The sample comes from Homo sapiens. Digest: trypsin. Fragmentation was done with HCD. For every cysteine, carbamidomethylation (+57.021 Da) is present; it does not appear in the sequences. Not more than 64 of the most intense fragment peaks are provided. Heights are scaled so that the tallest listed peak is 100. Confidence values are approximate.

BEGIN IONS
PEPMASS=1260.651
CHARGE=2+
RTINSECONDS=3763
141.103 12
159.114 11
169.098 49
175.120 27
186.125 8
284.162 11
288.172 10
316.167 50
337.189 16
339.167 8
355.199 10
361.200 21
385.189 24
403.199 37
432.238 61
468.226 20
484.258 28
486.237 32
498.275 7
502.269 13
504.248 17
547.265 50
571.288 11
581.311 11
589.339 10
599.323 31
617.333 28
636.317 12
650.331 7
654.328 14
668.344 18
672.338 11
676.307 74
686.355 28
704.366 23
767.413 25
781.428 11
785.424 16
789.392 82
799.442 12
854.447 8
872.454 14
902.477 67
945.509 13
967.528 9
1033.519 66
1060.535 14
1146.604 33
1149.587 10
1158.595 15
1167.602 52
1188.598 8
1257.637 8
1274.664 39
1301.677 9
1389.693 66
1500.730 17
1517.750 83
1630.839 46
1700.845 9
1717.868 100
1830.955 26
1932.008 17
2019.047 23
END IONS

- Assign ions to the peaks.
  175.12 y1+; 361.20 y2+; 432.24 y3+; 547.27 y4+; 676.31 y5+; 789.39 y6+; 902.48 y7+; 1033.52 y8+; 1146.60 y9+; 1274.66 y10+; 1389.69 y11+; 1517.75 y12+; 1630.84 y13+; 1717.87 y14+; 1830.96 y15+; 1932.01 y16+; 2019.05 y17+; 1167.60 y20++; 284.16 b3+; 355.20 b4+; 502.27 b5+; 1257.64 y10-NH3+; 1500.73 y12-NH3+; 1700.85 y14-NH3+; 1158.60 y20-H2O++; 169.10 b2-H2O+; 337.19 b4-H2O+; 484.26 b5-H2O+; 571.29 b6-H2O+; 672.34 b7-H2O+; 785.42 b8-H2O+; 872.45 b9-H2O+; 159.11 a2+; 316.17 internal PAF; 403.20 internal PAFS; 504.25 internal PAFST; 617.33 internal PAFSTL

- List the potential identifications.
  SVPAFSTLSLQDQLMLLEDAWR
P(correct): 0.99

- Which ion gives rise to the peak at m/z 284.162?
  The ion b3+ accounts for m/z 284.162: the first 3 residues (SVP), charge 1+.

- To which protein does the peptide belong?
  Nuclear receptor subfamily 2 group E member 1 (NR2E1, Q9Y466), residues 202 to 223.

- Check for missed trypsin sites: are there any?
  Zero missed sites.

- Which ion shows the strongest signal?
  At m/z 1717.868: y14+, corresponding to the last 14 residues (SLQDQLMLLEDAWR), charge 1+.